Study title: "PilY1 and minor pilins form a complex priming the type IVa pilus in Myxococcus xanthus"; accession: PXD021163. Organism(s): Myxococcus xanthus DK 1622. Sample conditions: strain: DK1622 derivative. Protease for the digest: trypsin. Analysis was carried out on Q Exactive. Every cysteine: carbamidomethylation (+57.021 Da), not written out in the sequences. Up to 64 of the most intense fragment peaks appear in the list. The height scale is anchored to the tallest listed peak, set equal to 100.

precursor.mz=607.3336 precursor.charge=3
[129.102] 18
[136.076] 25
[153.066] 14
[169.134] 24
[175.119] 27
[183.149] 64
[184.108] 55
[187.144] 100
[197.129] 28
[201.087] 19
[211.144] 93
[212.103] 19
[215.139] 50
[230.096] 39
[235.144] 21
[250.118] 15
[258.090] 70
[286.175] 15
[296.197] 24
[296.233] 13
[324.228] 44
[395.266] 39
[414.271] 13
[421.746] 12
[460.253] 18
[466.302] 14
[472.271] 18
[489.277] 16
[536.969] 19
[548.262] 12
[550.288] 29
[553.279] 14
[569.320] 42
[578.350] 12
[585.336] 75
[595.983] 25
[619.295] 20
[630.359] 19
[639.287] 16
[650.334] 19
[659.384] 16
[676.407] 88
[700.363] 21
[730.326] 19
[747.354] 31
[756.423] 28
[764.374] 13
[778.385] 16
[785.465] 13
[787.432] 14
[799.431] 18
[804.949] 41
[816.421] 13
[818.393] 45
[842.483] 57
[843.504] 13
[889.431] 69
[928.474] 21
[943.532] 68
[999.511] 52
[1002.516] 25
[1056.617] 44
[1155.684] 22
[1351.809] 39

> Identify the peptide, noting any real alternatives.
NPPCPVVLTGSQRPLGK (high)

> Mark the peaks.
- 129.102: y1-H2O
- 184.108: a2
- 212.103: b2
- 296.197: internal PVV
- 414.271: y4
- 421.746: y8^2+
- 472.271: y9^2+
- 536.969: y15^3+
- 553.279: internal PCPVV
- 569.320: y16^3+
- 578.350: y11^2+
- 650.334: internal PPCPVV
- 676.407: y13^2+
- 747.354: b7-NH3
- 756.423: y14^2+
- 764.374: b7
- 785.465: y7
- 804.949: y15^2+
- 842.483: y8
- 943.532: y9
- 1056.617: y10
- 1155.684: y11
- 1351.809: y13
Likely also present: TLAEVDPEIAR, 2+, precursor 607.33. Ions: y1 175.119, b2 215.139, b3 286.175, y5 585.336, y6 700.363, y7 799.431, y8 928.474, y9 999.511